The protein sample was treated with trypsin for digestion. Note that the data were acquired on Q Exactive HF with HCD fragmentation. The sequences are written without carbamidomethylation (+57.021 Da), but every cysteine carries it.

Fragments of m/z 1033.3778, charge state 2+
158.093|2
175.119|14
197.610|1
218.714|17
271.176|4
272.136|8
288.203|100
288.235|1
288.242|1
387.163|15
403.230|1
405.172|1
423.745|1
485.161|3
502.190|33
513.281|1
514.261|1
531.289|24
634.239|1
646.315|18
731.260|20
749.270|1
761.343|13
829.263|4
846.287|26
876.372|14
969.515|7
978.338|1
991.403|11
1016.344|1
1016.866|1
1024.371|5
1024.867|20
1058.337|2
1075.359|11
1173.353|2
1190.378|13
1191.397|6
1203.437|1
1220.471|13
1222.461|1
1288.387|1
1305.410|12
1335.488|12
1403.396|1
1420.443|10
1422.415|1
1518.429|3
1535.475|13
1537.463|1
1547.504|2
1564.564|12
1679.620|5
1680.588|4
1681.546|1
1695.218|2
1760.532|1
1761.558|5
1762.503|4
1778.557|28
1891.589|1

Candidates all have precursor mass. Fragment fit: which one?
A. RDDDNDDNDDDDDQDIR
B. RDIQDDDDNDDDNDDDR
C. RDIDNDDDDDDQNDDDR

Option: A; peptide: RDDDNDDNDDDDDQDIR.

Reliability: 0.99
Fragment assignments:
288.203	y2
502.190	b4
1778.557	b15
846.287	b7
531.289	y4
731.260	b6
1024.867	parent-NH3 2+
646.315	y5
387.163	b3
175.119	y1
876.372	y7
1220.471	y10
1535.475	b13
761.343	y6
1190.378	b10
1564.564	y13
1335.488	y11
1305.410	b11
991.403	y8
1075.359	b9
1420.443	b12
272.136	b2
1024.371	parent-H2O 2+
271.176	y2-NH3
829.263	b7-NH3
485.161	b4-NH3
1518.429	b13-NH3
1058.337	b9-NH3
1173.353	b10-NH3
158.093	y1-NH3
1203.437	y10-NH3
1288.387	b11-NH3
403.230	y3
514.261	y4-NH3
1760.532	b15-H2O
513.281	y4-H2O